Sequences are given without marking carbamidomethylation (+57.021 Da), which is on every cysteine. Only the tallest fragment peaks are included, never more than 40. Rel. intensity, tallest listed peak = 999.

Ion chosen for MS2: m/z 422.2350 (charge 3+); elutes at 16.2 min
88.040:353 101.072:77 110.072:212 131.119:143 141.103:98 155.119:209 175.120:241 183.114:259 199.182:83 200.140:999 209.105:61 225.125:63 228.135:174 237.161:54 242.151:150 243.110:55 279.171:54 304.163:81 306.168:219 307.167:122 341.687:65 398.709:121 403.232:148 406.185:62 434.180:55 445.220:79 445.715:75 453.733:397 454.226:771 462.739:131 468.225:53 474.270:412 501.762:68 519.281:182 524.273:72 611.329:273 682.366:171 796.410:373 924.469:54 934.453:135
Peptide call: NLIQNAHAVER
How sure: 0.99
Chemical formula: C53H89N19O17
Intensity explained: 72%
Bond coverage: 9 of 10
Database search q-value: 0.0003
Source protein: Nucleoprotein (NP, A0A6G9JWQ2)
Protein positions: 106-116
Peak assignments: 101.072 = imm(Q) | 110.072 = imm(H) | 175.120 = y1 | 200.140 = a2 | 209.105 = internal-AH | 228.135 = b2 | 242.151 = internal-IQ | 243.110 = internal-QN | 304.163 = y2 | 306.168 = y5(2+) | 341.687 = y6(2+) | 398.709 = y7(2+) | 403.232 = y3 | 453.733 = y8-H2O(2+) | 454.226 = y8-NH3(2+) | 462.739 = y8(2+) | 474.270 = y4 | 519.281 = y9(2+) | 611.329 = y5 | 682.366 = y6 | 796.410 = y7 | 924.469 = y8

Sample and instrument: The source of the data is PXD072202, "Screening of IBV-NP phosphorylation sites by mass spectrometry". The study covers Influenza B virus and Influenza B virus (B/Yamanashi/61/2008). The sample: strain: B/Yamanashi/61/2008; extract: in-gel tryptic digest. Proteolytic enzyme: trypsin. The instrument used was Q Exactive.